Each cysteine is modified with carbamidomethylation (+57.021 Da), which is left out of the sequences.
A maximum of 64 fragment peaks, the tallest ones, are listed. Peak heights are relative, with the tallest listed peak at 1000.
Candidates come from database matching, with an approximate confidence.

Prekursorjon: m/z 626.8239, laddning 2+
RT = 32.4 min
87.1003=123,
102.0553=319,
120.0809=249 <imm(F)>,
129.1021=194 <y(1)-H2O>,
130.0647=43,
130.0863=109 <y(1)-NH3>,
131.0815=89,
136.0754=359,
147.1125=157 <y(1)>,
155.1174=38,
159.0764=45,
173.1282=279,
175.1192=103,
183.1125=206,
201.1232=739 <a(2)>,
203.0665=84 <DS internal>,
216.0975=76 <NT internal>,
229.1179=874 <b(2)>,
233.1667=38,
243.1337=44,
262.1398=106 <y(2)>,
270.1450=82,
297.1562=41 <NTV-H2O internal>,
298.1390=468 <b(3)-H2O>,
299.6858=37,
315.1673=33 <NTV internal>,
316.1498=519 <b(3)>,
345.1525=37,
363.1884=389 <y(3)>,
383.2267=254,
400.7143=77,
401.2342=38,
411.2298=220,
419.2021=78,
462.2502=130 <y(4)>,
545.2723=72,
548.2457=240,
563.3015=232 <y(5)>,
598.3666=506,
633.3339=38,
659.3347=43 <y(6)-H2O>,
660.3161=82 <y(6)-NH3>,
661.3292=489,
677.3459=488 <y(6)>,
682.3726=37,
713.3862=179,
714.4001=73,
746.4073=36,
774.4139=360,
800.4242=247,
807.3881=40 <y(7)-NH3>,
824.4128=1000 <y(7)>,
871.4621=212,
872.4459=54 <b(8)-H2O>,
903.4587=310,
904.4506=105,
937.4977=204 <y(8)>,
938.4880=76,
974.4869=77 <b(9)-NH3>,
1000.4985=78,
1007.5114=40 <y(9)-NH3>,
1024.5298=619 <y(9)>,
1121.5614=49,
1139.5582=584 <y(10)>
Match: IDSLFNTVTDK (0.99)
Mods: none | Formula: C55H89N13O20 | Precursor error: -1.1 ppm | Explained intensity: 58% | Cleavages seen: 10 of 10 | Protein: UDP-glucose 6-dehydrogenase (UGDH, O60701) | Species: Homo sapiens | Neutral mass: 1251.633 Da | Residues the ladder does not order: none

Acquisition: In terms of species, the sample is from Homo sapiens. Acquired with HCD fragmentation.